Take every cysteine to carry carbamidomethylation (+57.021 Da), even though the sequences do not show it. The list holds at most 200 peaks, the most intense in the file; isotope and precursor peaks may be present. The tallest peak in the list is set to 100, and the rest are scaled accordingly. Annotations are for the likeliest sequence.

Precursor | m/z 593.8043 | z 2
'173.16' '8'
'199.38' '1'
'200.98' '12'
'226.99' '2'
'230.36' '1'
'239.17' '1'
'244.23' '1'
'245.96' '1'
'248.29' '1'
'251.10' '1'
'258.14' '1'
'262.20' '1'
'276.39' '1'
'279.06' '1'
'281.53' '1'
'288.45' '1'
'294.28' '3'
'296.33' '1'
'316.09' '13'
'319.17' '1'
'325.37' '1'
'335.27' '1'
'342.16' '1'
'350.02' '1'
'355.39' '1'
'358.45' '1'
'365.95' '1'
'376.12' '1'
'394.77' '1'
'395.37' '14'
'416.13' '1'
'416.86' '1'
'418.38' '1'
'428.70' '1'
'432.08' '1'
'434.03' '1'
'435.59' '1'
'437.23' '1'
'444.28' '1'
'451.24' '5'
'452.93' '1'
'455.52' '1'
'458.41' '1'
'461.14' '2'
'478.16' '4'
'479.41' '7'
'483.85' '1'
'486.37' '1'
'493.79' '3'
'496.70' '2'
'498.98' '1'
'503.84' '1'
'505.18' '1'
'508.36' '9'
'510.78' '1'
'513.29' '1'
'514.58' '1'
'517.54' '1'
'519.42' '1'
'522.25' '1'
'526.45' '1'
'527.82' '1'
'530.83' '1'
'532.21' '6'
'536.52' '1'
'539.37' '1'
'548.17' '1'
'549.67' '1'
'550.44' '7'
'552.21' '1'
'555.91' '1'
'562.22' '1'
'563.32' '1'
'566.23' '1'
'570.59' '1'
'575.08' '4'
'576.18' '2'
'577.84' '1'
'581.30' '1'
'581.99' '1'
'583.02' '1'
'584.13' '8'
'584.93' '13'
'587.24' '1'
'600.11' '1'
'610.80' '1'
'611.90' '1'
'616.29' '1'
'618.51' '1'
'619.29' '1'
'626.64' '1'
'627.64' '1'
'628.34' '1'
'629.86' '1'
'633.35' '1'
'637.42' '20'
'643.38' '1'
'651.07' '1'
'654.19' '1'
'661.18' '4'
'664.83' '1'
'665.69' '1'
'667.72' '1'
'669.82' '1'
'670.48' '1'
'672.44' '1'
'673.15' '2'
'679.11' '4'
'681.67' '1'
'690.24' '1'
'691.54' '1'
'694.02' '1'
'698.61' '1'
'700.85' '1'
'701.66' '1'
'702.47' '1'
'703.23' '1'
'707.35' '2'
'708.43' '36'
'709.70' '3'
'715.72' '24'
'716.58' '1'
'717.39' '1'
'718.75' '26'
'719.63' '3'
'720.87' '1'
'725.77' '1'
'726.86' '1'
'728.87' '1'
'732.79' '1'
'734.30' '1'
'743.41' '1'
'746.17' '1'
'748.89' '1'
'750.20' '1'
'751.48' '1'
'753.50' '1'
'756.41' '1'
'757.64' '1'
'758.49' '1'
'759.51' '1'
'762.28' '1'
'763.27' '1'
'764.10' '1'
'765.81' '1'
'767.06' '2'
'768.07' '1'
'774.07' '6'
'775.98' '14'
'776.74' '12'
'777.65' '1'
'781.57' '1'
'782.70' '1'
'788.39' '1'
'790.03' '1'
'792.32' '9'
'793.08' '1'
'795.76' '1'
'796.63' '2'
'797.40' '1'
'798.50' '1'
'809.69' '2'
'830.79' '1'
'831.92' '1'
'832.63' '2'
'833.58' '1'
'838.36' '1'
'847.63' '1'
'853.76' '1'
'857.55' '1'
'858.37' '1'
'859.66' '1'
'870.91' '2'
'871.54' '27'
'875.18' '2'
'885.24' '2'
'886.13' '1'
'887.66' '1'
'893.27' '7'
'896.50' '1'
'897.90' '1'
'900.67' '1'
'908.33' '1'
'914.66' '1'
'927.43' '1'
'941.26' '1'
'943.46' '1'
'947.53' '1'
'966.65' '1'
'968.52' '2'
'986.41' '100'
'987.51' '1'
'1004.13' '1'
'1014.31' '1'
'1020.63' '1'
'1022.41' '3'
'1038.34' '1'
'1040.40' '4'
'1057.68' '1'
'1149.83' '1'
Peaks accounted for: a2 (173.16) | b2 (200.98) | y2 (294.28) | b3 (316.09) | y3 (395.37) | a4 (451.24) | b4-H2O (461.14) | b4 (479.41) | y8^2 (493.79) | y4 (508.36) | b5-H2O (532.21) | precursor-H2O^2 (584.93) | y5 (637.42) | b6-H2O (661.18) | y6 (708.43) | b7 (792.32) | y7 (871.54) | b8 (893.27) | y8 (986.41) | y8 iso1 (987.51) | b9-H2O (1022.41) | b9 (1040.40)
Candidate: SLDYAEITFK, 0.99
Mods: none; Formula: C55H83N11O18; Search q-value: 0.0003; Residues the ladder does not order: S1-L2

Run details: Species listed for the study: Acetobacterium wieringae and Anaerotignum neopropionicum DSM 3847. Sample details: strain: Acetobacterium wieringae strain JM + Anaerotignum neopropionicum DSM 3847; material: cell pellet; treatment: carbon monoxide with 20 mM acetate; medium: basal medium with 1 mM formate, 0.1 g/L yeast extract, 20 mM acetate, CO/N2/CO2 (50:30:20) headspace; time: day 4; extract: SDS lysate, in-gel trypsin digest; fraction: gel slice 1. Digestion protease: trypsin. Instrument = LTQ Orbitrap; fragmentation = CID. Expect fragment mass errors of up to 0.5 m/z.